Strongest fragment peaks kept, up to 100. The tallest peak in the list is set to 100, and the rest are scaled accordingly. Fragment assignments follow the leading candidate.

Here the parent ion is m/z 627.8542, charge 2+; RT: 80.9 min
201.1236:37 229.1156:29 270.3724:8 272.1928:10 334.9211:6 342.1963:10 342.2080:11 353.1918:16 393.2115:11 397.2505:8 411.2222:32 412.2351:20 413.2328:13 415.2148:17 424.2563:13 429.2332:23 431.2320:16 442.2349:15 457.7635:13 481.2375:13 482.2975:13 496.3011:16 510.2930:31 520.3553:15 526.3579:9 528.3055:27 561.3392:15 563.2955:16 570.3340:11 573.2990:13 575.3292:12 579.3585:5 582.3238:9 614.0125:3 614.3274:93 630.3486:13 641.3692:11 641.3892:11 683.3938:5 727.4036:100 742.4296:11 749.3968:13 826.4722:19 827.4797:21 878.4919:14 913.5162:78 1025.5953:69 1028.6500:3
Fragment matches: 442.2349 -> y4; 614.3274 -> y6; 727.4036 -> y7; 826.4722 -> y8; 913.5162 -> y9; 570.3340 -> y11^2+; 229.1156 -> b2; 342.2080 -> b3; 429.2332 -> b4; 528.3055 -> b5; 641.3892 -> b6; 742.4296 -> b7; 353.1918 -> y3-H2O; 561.3392 -> y11-H2O^2+; 411.2222 -> b4-H2O; 510.2930 -> b5-H2O; 201.1236 -> a2; 827.4797 -> y8 13C
Top candidate: DLLSVLTAASHK 0.99
Modified residues: none
Formula: C55H95N15O18
Bonds covered: 8 of 11
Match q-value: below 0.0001
Neutral mass: 1253.694 Da

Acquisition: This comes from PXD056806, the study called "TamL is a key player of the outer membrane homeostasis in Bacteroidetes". Organism(s): Flavobacterium johnsoniae. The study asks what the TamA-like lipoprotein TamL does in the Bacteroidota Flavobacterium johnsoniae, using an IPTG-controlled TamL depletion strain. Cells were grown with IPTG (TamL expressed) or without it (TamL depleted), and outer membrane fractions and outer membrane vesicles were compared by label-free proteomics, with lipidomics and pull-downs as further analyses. The sample: medium: CYE medium. The protease here was trypsin. The mass spectrometer used for acquisition was timsTOF Pro.